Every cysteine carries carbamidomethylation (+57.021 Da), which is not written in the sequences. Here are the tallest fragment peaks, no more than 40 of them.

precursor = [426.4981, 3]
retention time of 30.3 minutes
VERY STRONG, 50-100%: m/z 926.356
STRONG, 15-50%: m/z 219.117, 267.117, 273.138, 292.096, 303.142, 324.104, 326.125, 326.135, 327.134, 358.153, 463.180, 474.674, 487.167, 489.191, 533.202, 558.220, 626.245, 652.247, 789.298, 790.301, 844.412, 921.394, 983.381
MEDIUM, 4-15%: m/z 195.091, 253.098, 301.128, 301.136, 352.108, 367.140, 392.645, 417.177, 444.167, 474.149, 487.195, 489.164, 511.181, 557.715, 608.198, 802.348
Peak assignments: y2 +FH 303.142, y3 +C 463.180, y4 +Y 626.245, y5 +Y 789.298, y6 +H 926.356, y7 +G 983.381, y8++ +M 557.715, b4 489.191, b5 +Y 652.247, a2 267.117, int HY 301.128, int MGH 326.125, int YY 327.134, int GHY 358.153, int YYC 487.167
Proposed sequence: YMGHYYCFH
How sure: 0.99
Modified residues: only the fixed ones | Chemical formula: C60H72N14O14S2 | Precursor mass error: -5.4 ppm | Cleavages seen: 7 of 8 | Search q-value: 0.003 | Observed mass: 1276.472 Da | Residues whose order the peaks leave open: F8-H9

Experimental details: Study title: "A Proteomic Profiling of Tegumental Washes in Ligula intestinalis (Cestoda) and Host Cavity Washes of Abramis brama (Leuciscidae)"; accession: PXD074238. Conditions of this sample: extract: PBS wash with protease inhibitors. Protease for the digest: trypsin. Spectrometer: timsTOF Pro.